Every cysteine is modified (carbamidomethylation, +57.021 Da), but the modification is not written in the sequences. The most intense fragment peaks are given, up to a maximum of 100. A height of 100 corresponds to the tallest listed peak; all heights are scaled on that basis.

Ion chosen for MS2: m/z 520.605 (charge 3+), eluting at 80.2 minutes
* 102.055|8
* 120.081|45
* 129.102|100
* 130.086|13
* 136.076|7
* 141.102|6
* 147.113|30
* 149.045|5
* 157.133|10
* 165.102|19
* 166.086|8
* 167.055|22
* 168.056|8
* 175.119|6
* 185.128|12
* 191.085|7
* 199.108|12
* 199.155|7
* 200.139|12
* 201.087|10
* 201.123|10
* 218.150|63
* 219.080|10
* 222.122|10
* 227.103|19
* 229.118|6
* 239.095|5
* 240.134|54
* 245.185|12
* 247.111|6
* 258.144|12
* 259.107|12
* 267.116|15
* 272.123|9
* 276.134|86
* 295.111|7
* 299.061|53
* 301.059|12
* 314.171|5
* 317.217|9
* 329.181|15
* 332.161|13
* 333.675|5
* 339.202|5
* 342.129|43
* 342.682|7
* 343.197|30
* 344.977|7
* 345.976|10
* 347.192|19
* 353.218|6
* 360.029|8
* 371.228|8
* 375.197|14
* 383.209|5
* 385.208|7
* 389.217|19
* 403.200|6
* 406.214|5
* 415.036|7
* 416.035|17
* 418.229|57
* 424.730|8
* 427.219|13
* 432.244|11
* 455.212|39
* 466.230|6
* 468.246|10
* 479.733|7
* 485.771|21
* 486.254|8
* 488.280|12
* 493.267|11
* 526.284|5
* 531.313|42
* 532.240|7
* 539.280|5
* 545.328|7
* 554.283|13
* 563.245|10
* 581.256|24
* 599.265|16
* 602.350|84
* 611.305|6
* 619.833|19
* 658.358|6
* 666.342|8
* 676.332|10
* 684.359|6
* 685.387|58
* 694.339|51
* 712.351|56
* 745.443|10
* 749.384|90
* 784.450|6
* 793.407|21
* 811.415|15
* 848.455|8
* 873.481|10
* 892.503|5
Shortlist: {"EKPEDLVM(+15.99)ALAEAK": 0.99}
Modified residues: oxidation on M8; Elemental formula: C67H114N16O24S; Monoisotopic mass: 1558.7913 Da; Bonds covered: 10 of 13; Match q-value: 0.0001; Stretches of unproven order: E1-K2, P3-D5
Fragment assignments:
129.102: y1-H2O
749.384: y7
602.350: y6
218.150: y2
685.387: y7-CH4SO
418.229: y4
712.351: b6
240.134: b2-H2O
694.339: b6-H2O
342.129: PED internal
531.313: y5
455.212: PEDL internal
147.113: y1
343.197: y7-CH4SO^2+
581.256: b5-H2O
793.407: b7-H2O
347.192: y3
599.265: b5
811.415: b7
329.181: y3-H2O
375.197: y7^2+
554.283: PEDLV internal
332.161: M(+15.99)AL internal
130.086: y1-NH3
258.144: b2
200.139: y2-H2O
201.123: y2-NH3
272.123: AEA internal
102.055: a1
848.455: y8
424.730: y8^2+
385.208: ALAE internal
479.733: b8^2+
784.450: y8-CH4SO
403.200: M(+15.99)ALA internal
684.359: a6
466.230: b4-H2O
314.171: LAE internal
406.214: b7^2+

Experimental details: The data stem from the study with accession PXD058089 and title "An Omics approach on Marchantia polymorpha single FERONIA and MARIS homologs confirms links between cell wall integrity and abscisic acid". The sample was sourced from Marchantia polymorpha. Conditions of this sample: run type: fraction series; material: thallus with rhizoids; pooled conditions: Tak-1, Tak-2, Mpfer-1, Mpmri-1; extract: strong cation exchange fractionation; fraction: SCX fraction 7. Digestion protease: trypsin. Mass spectrometer: Q Exactive Plus. Fragmentation method: HCD.